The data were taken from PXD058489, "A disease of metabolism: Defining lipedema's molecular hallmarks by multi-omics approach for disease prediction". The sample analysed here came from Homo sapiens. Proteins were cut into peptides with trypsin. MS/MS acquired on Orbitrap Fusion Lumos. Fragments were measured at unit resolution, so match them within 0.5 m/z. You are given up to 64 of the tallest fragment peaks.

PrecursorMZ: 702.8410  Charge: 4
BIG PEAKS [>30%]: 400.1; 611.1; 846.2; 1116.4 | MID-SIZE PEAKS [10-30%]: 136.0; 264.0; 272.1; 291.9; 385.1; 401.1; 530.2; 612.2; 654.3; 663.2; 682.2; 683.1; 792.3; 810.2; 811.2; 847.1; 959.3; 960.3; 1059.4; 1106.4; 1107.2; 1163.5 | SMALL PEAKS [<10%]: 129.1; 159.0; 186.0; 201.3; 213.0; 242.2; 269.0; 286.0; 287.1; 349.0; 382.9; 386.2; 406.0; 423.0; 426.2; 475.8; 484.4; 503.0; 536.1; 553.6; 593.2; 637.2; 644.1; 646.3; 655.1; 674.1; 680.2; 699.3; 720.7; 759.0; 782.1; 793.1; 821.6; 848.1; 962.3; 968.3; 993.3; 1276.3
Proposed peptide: ERVPEAQTGQASDYGLFLSDEDPRK, probability 0.99
PTMs: none | Chemical formula: C120H186N34O44 | Monoisotopic mass: 2807.3362 Da | Precursor mass error: -0.5 ppm | Intensity explained: 53% | Backbone bonds with an ion: 12 of 24 | Protein: Talin-2 (TLN2, Q9Y4G6) | Precursor neutral mass: 2807.335 Da
Annotation: [(136.0, "immonium Y"), (269.0, "b2-17"), (286.0, "b2"), (385.1, "b3"), (400.1, "y3"), (401.1, "y3+i"), (553.6, "y9^2"), (593.2, "b5-18"), (611.1, "b5"), (612.2, "b5+i"), (644.1, "y5"), (682.2, "b6"), (720.7, "y12^2"), (792.3, "b7-18"), (810.2, "b7"), (811.2, "b7+i"), (846.2, "y7"), (847.1, "y7+i"), (959.3, "y8"), (960.3, "y8+i"), (968.3, "b9"), (1106.4, "y9"), (1107.2, "y9+i")]